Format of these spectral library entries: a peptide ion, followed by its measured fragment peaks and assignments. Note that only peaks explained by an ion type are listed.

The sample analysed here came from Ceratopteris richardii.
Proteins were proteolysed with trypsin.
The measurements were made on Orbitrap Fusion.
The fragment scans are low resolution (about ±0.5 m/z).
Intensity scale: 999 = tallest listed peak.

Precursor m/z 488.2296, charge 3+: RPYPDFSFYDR
290.11	127	y(2)
344.16	387	y(5) 2+
388.85	229	b(6) 2+
423.38	582	b(7)-H2O 2+
432.23	830	b(7) 2+
453.30	999	y(3)
505.68	459	b(8) 2+
600.32	515	y(4)
601.21	161	y(4) iso1
605.68	625	y(9) 2+
776.40	356	b(6)
863.57	139	b(7)
Certainty: 0.99

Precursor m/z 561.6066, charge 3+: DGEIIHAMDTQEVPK
343.03	168	y(3)
415.22	86	b(4)
472.35	107	y(4)
504.39	304	y(13) 3+
578.31	102	y(10) 2+
600.20	137	y(5)
634.81	421	y(11) 2+
684.22	154	y(6)-NH3
691.36	999	y(12) 2+
720.27	182	b(13) 2+
755.74	92	y(13) 2+
816.37	284	y(7)
Certainty: 0.99